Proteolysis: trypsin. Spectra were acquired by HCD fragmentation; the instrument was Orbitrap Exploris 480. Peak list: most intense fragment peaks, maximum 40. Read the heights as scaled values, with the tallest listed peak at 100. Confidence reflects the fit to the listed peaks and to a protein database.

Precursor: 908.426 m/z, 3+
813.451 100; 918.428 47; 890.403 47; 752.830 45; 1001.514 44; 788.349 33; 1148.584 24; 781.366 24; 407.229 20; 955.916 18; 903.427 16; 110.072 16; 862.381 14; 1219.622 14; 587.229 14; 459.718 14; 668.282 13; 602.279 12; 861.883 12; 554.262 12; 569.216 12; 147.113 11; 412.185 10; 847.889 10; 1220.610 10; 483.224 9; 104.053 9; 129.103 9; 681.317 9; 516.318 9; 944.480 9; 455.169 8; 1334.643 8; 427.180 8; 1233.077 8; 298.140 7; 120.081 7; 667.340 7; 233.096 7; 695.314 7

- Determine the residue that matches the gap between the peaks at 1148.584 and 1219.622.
  The peaks are 71.038 apart, matching alanine (A) with residue mass 71.037.

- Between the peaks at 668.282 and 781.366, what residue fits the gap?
  With a residue mass of 113.084, leucine or isoleucine (L/I) matches the gap of 113.084.

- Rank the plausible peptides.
  MEGHNVLHPMGWDAFGMPAENAAIK
Match confidence: high, 99%
Other possibilities: none

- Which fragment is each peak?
  104.05 = Imm-M; 110.07 = Imm-H; 120.08 = Imm-F; 129.10 = y1-18; 147.11 = y1; 233.10 = a2; 298.14 = internal PAE; 407.23 = y8^2; 412.19 = internal PAEN; 427.18 = a4; 455.17 = b4; 459.72 = b8^2; 483.22 = internal PAENA; 516.32 = y5; 554.26 = internal PAENAA; 569.22 = b5; 587.23 = internal PMGWD; 602.28 = b11^2; 668.28 = b6; 695.31 = b12^2; 752.83 = b13^2; 781.37 = b7; 788.35 = b14^2; 813.45 = y8; 861.88 = b15^2; 862.38 = b15^2 iso1; 903.43 = y17^2; 918.43 = b8; 955.92 = b17^2; 1001.51 = y10; 1148.58 = y11; 1219.62 = y12; 1334.64 = y13

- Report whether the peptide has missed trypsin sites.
  None.

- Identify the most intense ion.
  m/z: 813.451 | Ion: y8 | Description: the last 8 residues (PAENAAIK), charge 1+

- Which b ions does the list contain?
  b4, b5, b6, b7, b8, b11, b12, b13, b14, b15 and b17.

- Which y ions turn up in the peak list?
  y1, y5, y8, y10, y11, y12, y13 and y17.